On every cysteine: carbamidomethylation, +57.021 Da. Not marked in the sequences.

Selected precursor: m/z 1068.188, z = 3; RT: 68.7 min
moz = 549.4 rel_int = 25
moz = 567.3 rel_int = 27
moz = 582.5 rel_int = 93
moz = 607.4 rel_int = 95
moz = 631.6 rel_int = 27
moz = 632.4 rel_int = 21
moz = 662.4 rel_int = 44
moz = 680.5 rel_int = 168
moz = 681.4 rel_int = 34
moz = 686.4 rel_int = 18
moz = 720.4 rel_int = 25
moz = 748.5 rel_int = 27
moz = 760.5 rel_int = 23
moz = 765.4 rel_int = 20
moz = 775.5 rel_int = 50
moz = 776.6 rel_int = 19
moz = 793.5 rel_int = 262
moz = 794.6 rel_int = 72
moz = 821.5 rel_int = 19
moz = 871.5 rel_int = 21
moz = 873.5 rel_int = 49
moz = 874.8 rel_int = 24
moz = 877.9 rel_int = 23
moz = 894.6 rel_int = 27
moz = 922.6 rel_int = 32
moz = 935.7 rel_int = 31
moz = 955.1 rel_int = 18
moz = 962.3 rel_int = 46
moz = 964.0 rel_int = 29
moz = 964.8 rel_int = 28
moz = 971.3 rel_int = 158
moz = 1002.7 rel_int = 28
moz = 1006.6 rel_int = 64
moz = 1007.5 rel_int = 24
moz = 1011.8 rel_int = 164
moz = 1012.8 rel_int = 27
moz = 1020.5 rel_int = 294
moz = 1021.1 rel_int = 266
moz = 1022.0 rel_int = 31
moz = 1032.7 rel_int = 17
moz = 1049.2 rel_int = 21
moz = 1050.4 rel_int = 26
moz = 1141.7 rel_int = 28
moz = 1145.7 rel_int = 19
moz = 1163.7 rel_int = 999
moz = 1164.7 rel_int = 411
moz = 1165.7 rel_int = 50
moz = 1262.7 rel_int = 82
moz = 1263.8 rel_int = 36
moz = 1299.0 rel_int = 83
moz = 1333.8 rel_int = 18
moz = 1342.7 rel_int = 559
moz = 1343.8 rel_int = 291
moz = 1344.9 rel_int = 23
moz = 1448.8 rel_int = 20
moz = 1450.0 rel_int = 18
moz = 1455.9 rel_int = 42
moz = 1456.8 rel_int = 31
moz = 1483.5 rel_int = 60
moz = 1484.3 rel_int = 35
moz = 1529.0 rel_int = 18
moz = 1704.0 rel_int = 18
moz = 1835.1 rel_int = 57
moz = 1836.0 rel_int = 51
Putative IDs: {"RSLDVDGQSYEIYDIDAVPGSSDLPYSLK": "probable"}
Explained intensity: 48%
From protein: Aconitate hydratase (acnA, U1GJL3)
Organism: Cutibacterium granulosum
Precursor neutral mass: 3201.542 Da
Order not shown by the fragments: R1-D6, G7-Q8, S9-I15, P19-S21, S22-D23, P25-K29
Interpreted peaks:
y11 1163.7
y11+i 1164.7
b18²⁺ 1020.5
b18-H2O²⁺ 1011.8
b17²⁺ 971.3
y5 607.4
y11²⁺ 582.5
b24²⁺ 1299.0
y12 1262.7
y12+i 1263.8
y8 922.6
b16²⁺ 935.7
y6 720.4
b15²⁺ 877.9
b8 871.5
y14 1448.8
y13 1333.8
b6 686.4
y14+i 1450.0

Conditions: The specimen is from Cutibacterium granulosum DSM 20700. The peptides come from proteins digested with trypsin. These are CID spectra acquired on Orbitrap Fusion Lumos. Fragment tolerance: 0.5 m/z.